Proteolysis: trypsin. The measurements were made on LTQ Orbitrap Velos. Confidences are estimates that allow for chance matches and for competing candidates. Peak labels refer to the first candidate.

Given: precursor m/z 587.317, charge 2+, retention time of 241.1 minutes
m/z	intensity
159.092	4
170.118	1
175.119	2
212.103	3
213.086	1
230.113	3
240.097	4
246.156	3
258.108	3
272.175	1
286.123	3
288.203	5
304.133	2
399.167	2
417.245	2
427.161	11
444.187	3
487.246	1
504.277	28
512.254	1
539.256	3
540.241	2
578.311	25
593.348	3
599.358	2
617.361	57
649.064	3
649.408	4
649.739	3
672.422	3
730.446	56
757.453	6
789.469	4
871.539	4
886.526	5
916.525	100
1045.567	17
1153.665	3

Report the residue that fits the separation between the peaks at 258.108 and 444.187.
Taking the difference yields 186.079, in agreement with tryptophan (W), residue mass 186.079.

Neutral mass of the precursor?
1172.619 Da; that is (m/z − 1.00728) times 2.

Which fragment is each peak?
159.09 is imm(W) | 175.12 is y1 | 230.11 is a2 | 240.10 is b2-H2O | 258.11 is b2 | 288.20 is y2 | 417.25 is y3 | 427.16 is b3-NH3 | 444.19 is b3 | 487.25 is y4-NH3 | 504.28 is y4 | 539.26 is b4-H2O | 540.24 is b4-NH3 | 578.31 is precursor-H2O++ | 617.36 is y5 | 730.45 is y6 | 916.53 is y7 | 1045.57 is y8

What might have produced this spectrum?
QEWLLSELR
Probability: 95%
Alternatives: nothing close

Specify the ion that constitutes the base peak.
m/z 916.525: y7, the last 7 residues (WLLSELR), charge 1+.

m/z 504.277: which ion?
At m/z 504.277: y4, corresponding to the last 4 residues (SELR), charge 1+.